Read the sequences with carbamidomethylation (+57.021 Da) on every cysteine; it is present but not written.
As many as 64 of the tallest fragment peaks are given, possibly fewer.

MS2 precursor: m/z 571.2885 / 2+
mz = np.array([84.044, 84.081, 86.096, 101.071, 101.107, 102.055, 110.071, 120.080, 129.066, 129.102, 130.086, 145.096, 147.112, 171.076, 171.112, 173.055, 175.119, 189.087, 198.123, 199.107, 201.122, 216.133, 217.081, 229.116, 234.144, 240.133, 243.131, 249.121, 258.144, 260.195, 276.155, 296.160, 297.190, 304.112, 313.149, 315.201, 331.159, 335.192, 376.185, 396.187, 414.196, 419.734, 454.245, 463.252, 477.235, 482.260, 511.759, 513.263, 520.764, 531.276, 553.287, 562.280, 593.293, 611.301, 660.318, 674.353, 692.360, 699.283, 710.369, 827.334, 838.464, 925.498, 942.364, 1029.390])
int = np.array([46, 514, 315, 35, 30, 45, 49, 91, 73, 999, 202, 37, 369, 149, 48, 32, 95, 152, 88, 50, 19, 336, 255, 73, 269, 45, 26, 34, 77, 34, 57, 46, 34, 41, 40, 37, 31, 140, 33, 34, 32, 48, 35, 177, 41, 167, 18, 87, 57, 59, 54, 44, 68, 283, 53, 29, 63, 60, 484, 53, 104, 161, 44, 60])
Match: TDSKVEFTSK
Confidence: very strong
Next best: none in contention
PTMs: none
Chemical formula: C49H80N12O19
Matched intensity: 78%
From protein: VDAC2 (MEDL_32492, A0A8S3SPQ5)
Residues: 73-82
Taxon: Mytilus edulis
Neutral mass: 1140.562 Da
Residues the ladder does not order: none
Ions assigned: {"y1-H2O": 129.102, "imm. K-NH3": 84.081, "y6": 710.369, "y1": 147.112, "y2-H2O": 216.133, "y5": 611.301, "y2": 234.144, "b2": 217.081, "y1-NH3": 130.086, "y8++": 463.252, "y4": 482.260, "y8": 925.498, "a2": 189.087, "y3": 335.192, "y7": 838.464, "imm. F": 120.080, "b5-H2O": 513.263, "int(VE)": 229.116, "y5-H2O": 593.293, "y6-H2O": 692.360, "b5": 531.276, "y9++": 520.764, "b6": 660.318, "y7++": 419.734, "imm. E-H2O": 84.044, "imm. E": 102.055, "parent-H2O++": 562.280, "int(VEFT)": 477.235, "b3": 304.112, "int(DSK-H2O)": 313.149, "int(SKV)": 315.201, "y8-H2O++": 454.245, "int(SKV-H2O)": 297.190, "int(FT)": 249.121, "int(VEF)": 376.185, "b4-H2O": 414.196, "int(DSK)": 331.159, "imm. K": 101.107, "int(VE-CO)": 201.122, "y9-H2O++": 511.759}

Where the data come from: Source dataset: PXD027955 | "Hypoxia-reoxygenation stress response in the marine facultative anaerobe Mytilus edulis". Taxonomy: Mytilus edulis. Conditions of this sample: material: digestive gland mitochondria; extract: phosphoprotein enrichment; treatment: hypoxia-reoxygenation (10 min anoxia, 15 min reoxygenation). For digestion, trypsin was used. The experiment used Q Exactive as its mass spectrometer.